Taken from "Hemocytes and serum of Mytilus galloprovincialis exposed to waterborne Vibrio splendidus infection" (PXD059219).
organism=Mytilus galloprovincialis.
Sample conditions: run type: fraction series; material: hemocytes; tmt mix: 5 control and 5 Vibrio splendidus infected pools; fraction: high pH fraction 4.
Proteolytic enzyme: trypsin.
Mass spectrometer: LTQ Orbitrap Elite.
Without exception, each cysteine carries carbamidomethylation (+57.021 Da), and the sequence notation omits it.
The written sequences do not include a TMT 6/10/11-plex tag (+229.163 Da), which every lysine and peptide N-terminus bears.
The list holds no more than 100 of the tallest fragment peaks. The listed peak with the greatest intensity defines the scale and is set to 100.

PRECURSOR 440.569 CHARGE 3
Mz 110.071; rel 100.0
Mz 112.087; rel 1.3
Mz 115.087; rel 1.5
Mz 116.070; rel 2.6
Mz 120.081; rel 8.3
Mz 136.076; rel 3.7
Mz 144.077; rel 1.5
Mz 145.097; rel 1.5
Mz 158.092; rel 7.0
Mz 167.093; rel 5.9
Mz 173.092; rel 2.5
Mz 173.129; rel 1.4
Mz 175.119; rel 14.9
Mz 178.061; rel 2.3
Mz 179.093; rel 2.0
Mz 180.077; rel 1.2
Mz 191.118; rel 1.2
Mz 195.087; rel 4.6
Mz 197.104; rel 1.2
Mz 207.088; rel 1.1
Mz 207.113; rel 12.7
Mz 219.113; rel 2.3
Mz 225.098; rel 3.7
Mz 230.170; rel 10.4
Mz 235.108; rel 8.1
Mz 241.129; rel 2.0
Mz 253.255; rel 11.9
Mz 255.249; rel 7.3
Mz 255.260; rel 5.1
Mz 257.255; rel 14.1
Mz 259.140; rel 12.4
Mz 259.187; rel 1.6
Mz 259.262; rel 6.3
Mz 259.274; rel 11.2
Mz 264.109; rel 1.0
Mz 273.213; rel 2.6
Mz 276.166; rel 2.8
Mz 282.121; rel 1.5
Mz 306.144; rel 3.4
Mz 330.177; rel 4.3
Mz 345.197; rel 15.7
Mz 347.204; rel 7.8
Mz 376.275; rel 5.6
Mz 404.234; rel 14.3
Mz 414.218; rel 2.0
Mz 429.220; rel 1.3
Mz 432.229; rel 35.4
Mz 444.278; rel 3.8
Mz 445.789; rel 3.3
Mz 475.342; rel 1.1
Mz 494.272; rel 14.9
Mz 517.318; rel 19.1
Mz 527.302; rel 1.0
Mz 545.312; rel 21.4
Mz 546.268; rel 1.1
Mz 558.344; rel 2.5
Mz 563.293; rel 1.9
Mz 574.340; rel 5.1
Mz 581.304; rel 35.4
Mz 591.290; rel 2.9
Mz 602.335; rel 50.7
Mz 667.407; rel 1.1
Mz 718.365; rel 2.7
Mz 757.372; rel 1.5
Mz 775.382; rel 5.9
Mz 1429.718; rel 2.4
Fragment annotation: 175.119 [y1], 276.166 [y2], 347.204 [y3], 494.272 [y4], 581.304 [y5], 718.365 [y6], 775.382 [y7], 345.197 [b1], 432.229 [b2], 545.312 [b3], 602.335 [b4], 158.092 [y1-NH3], 259.140 [y2-NH3], 330.177 [y3-NH3], 563.293 [y5-H2O], 757.372 [y7-H2O], 414.218 [b2-H2O], 527.302 [b3-H2O], 404.234 [a2], 517.318 [a3], 574.340 [a4], 145.097 [int. AT-CO], 167.093 [int. GH-CO], 173.092 [int. AT], 191.118 [int. FA-CO], 195.087 [int. GH], 197.104 [int. HS-CO], 207.088 [int. HS-H2O], 207.113 [int. SF-CO], 219.113 [int. FA], 225.098 [int. HS], 235.108 [int. SF], 264.109 [int. GHS-H2O], 282.121 [int. GHS], 306.144 [int. SFA], 110.071 [imm. H], 112.087 [imm. R-NH3], 120.081 [imm. F], 230.170 [intact tag]
Candidates, best first:
1. DSLGHSFATR	99%
Formula: C54[13C]4H91N16[15N]O18
Theoretical neutral mass: 1318.6833 Da
Bond coverage: 9 of 9
Taxon: Mytilus galloprovincialis
Residues the ladder does not order: none